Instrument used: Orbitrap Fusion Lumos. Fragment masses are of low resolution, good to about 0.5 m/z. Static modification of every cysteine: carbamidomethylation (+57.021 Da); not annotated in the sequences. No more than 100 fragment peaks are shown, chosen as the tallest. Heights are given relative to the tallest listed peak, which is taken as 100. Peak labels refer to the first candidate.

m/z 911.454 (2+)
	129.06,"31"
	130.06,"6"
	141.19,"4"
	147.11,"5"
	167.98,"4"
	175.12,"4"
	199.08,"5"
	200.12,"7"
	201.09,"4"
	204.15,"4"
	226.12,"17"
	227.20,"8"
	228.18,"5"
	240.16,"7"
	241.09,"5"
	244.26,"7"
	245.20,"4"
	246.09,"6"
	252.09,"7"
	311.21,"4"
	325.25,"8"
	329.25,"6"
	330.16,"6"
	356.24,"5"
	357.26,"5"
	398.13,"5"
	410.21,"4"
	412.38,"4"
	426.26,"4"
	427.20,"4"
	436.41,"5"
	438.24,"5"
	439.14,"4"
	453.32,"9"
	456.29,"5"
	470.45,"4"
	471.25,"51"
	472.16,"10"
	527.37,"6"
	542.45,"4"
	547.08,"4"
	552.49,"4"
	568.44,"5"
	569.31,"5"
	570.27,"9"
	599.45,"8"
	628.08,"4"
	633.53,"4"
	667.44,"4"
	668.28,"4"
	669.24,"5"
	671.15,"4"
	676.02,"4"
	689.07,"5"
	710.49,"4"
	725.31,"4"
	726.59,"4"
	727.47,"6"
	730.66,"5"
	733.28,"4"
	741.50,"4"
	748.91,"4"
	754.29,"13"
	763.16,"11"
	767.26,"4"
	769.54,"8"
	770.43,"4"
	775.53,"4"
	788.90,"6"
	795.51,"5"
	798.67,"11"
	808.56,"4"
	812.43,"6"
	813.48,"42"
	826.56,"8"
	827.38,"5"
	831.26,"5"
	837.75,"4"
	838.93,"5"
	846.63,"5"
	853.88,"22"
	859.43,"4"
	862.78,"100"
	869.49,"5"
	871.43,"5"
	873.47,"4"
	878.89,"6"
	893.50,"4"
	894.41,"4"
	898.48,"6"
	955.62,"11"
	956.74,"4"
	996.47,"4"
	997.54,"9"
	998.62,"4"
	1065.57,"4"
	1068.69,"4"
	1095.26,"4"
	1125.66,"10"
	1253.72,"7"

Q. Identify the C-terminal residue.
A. K (lysine).

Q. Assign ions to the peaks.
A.
m/z 147.11: y1
m/z 471.25: y4
m/z 599.45: y5
m/z 727.47: y6
m/z 826.56: y7
m/z 955.62: y8
m/z 1068.69: y9
m/z 200.12: b2
m/z 329.25: b3
m/z 754.29: b6
m/z 996.47: b8
m/z 129.06: y1-H2O
m/z 356.24: y3-H2O
m/z 453.32: y4-H2O
m/z 710.49: y6-NH3
m/z 808.56: y7-H2O
m/z 763.16: y13-H3PO4++
m/z 798.67: y14-H3PO4++
m/z 311.21: b3-H2O
m/z 527.37: b5-H3PO4
m/z 769.54: b7-H3PO4
m/z 898.48: b8-H3PO4
m/z 997.54: b9-H3PO4
m/z 1125.66: b10-H3PO4
m/z 1253.72: b11-H3PO4
m/z 862.78: precursor-H3PO4++
m/z 472.16: y4 13C
m/z 770.43: b7-H3PO4 13C
m/z 827.38: y7 13C
m/z 956.74: y8 13C
m/z 998.62: b9-H3PO4 13C

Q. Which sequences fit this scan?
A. KAES[+79.9663]EELEVQKPQVK (99%)

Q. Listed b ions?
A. b2, b3, b6 and b8.

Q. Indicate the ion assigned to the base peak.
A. The peak at m/z 862.78 comes from precursor-H3PO4++, that is, the whole peptide after loss of phosphoric acid.

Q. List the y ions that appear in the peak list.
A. y1, y4, y5, y6, y7, y8 and y9.

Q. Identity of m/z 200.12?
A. The peak at m/z 200.12 belongs to b2, i.e. the first 2 residues (KA), charge 1+.